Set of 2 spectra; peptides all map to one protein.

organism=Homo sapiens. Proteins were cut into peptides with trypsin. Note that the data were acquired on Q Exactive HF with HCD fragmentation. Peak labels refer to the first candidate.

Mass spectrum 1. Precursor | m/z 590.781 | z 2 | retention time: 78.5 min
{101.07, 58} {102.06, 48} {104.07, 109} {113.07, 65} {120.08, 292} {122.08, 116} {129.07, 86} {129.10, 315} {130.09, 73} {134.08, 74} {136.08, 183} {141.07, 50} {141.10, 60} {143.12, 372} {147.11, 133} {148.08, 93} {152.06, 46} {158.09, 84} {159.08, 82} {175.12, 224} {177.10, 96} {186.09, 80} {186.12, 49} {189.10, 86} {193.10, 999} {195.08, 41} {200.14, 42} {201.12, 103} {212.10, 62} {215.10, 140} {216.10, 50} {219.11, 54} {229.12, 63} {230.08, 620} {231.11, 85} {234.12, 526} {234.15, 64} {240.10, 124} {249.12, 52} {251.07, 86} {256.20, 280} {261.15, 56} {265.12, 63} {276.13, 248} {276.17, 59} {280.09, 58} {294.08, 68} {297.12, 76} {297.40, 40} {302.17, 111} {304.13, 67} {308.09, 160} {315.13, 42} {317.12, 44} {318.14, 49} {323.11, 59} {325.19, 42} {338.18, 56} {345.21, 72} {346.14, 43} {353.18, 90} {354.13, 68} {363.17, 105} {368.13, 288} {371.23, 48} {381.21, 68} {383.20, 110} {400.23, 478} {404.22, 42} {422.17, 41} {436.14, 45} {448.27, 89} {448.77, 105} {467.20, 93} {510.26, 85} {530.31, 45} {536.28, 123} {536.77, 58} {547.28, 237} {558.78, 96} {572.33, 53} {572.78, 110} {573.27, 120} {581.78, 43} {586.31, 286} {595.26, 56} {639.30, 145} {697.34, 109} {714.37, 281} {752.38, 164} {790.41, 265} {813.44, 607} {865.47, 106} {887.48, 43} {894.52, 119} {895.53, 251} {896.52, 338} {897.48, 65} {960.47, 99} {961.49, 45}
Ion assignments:
175.12 → y1
400.23 → y4
586.31 → y5
714.37 → y6
813.44 → y7
960.47 → y8
368.13 → b2
467.20 → b3
595.26 → b4
158.09 → y1-NH3
383.20 → y4-NH3
697.34 → y6-NH3
304.13 → b2-CH4SO
193.10 → a1
558.78 → precursor-CH4SO(2+)
581.78 → precursor-H2O(2+)
101.07 → Imm-Q
136.08 → Imm-Y
Interpretation: (+57.02)-YM(+15.99)VQWPGAR (90%)

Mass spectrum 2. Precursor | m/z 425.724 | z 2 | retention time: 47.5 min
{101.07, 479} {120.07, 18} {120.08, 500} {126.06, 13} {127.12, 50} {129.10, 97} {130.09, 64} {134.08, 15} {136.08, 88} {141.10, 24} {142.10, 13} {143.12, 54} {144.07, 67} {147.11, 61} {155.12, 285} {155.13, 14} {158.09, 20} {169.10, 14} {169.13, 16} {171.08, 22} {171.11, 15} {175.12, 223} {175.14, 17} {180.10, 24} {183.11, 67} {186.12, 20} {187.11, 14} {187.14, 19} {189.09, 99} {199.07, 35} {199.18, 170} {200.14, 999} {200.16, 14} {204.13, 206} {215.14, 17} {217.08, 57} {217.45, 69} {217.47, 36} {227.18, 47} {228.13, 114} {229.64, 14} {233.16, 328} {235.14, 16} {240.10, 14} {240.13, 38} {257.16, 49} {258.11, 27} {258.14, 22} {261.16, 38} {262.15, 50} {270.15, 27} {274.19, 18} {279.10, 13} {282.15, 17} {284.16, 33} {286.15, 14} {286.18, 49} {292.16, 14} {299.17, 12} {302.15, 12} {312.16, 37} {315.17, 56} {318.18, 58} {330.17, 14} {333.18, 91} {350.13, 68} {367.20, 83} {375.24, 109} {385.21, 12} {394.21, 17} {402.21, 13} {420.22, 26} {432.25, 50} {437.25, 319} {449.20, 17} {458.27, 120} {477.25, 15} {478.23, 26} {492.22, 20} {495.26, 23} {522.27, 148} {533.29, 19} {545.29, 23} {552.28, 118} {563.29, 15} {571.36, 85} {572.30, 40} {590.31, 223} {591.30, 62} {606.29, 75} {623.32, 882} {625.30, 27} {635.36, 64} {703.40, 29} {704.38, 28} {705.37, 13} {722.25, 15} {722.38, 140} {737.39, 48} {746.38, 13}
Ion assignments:
175.12 → y1
274.19 → y2
437.25 → y3
552.28 → y4
623.32 → y5
722.38 → y6
228.13 → b2
299.17 → b3
158.09 → y1-NH3
257.16 → y2-NH3
420.22 → y3-NH3
606.29 → y5-NH3
704.38 → y6-H2O
101.07 → a1
200.14 → a2
143.12 → int. VA-CO
171.11 → int. VA
279.10 → int. DY
350.13 → int. ADY
449.20 → int. VADY
136.08 → Imm-Y
Interpretation: (+57.02)-AVADYVR (85%)

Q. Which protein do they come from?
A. Constitutive coactivator of PPAR-gamma-like protein 1 (FAM120A, Q9NZB2).

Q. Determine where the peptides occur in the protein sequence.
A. AVADYVR (285-291), YMVQWPGAR (721-729).

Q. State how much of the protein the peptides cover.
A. 1% of the protein: 16 of 1118 residues.